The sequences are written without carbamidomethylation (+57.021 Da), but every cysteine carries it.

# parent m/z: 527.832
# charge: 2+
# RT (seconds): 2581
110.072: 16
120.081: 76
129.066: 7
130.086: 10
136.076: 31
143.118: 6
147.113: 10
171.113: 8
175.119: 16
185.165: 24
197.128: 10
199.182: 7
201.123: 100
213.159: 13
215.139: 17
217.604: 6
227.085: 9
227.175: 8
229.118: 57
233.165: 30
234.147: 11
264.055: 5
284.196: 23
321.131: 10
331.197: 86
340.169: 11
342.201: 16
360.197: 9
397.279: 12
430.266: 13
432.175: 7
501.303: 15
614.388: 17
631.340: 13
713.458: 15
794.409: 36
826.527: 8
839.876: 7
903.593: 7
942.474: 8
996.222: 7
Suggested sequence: DILVLAVPSK - confident
Theoretical neutral mass: 1053.6434 Da | Backbone bonds with an ion: 8 of 9 | Observed mass: 1053.649 Da | Order taken from the database: D1-I2
Annotation:
201.12	a2
331.20	y3
229.12	b2
185.17	internal LV-CO
284.20	internal VLA
614.39	y6
342.20	b3
501.30	y5
713.46	y7
213.16	internal LV
430.27	y4
397.28	internal LVLA
234.15	y2
130.09	y1-NH3
197.13	internal VP
147.11	y1
171.11	internal AV
227.18	internal IL
199.18	internal IL-CO
143.12	internal AV-CO

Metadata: Proteins were proteolysed with trypsin. The measurements used Q Exactive HF as the mass spectrometer and HCD for fragmentation.